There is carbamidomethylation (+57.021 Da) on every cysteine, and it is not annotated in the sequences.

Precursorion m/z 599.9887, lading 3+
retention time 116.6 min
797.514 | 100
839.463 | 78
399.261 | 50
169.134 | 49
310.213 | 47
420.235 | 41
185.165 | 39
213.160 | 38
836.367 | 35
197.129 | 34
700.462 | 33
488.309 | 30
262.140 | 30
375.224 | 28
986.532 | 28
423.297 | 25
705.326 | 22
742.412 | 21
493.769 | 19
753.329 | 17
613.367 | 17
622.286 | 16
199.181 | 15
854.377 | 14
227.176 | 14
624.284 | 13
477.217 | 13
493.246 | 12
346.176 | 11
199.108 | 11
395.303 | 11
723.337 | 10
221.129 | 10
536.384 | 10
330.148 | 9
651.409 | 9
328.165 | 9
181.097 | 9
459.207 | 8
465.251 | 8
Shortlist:
1. MPTFFETFPVLLLDK 99%
PTMs: none
Calculated monoisotopic mass: 1796.9423 Da
Precursor mass error: +1.1 ppm
Intensity explained: 53%
Bond coverage: 10 of 14
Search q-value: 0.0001
Source protein: Photosystem II CP47 reaction center protein (psbB, P37255)
Protein's organism: Chlamydomonas reinhardtii
Neutral mass: 1796.944 Da
Annotated peaks: y7 = 797.514 | y7^2+ = 399.261 | int. PVL = 310.213 | b7-18 = 836.367 | y6 = 700.462 | y4 = 488.309 | y2 = 262.140 | y3 = 375.224 | int. PVLL = 423.297 | b6 = 753.329 | int. PTFFE = 622.286 | b7 = 854.377 | b5 = 624.284 | b4 = 477.217 | int. PTFF = 493.246 | int. PTF = 346.176 | int. PTFFET = 723.337 | int. PVLLL = 536.384 | b3 = 330.148 | int. PVLLLD = 651.409 | int. PTF-18 = 328.165 | b4-18 = 459.207
Apparently also in the isolation window: LVFPEEVLPR, 2+, precursor 599.85. Ions: b2 = 213.160 | y5 = 613.367 | y6 = 742.412 | y7 = 839.463 | y8 = 986.532

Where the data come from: Material from Chlamydomonas reinhardtii was analysed. Peptides were produced with trypsin as the protease. Recorded on Orbitrap Exploris 480.